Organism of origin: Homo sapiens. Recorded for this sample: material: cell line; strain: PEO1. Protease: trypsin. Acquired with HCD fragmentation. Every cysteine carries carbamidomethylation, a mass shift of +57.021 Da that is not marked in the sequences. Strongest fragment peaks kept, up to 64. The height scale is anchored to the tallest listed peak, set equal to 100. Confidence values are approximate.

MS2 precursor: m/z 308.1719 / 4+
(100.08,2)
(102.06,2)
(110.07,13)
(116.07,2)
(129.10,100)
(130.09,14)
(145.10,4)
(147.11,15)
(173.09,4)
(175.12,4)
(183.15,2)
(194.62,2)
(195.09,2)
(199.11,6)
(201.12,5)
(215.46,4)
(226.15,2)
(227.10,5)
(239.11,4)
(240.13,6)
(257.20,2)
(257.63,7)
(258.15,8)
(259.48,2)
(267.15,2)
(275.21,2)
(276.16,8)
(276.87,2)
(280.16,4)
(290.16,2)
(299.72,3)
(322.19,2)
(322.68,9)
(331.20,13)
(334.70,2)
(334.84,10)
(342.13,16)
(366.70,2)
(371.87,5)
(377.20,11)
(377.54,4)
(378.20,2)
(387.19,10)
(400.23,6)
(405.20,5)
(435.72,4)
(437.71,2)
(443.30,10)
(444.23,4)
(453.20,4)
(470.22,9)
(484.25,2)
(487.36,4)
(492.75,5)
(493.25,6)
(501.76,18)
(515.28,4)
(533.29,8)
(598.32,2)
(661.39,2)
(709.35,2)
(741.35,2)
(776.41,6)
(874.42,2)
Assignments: 147.11 (y_1 +K), 276.16 (y_2 +E), 405.20 (y_3 +E), 533.29 (y_4 +K), 267.15 (y_4²⁺), 661.39 (y_5 +K), 331.20 (y_5²⁺), 776.41 (y_6 +D), 259.48 (y_6³⁺), 501.76 (y_8²⁺ +PE), 334.84 (y_8³⁺), 377.54 (y_9³⁺ +K), 129.10 (y_1-H2O), 130.09 (y_1-NH3), 258.15 (y_2-H2O), 387.19 (y_3-H2O), 515.28 (y_4-H2O), 322.19 (y_5-H2O²⁺), 322.68 (y_5-NH3²⁺), 444.23 (y_7-H2O²⁺), 492.75 (y_8-H2O²⁺), 342.13 (int. PED), 470.22 (int. KPED), 598.32 (int. PEDKK), 102.06 (imm E), 493.25 (y_8-H2O²⁺ 13C)
First choice: VKPEDKKEEK
Chance of being right: 0.99
Chemical formula: C53H92N14O19; Source protein: Microtubule-associated protein 1B (MAP1B, P46821); Stretches of unproven order: P3-E4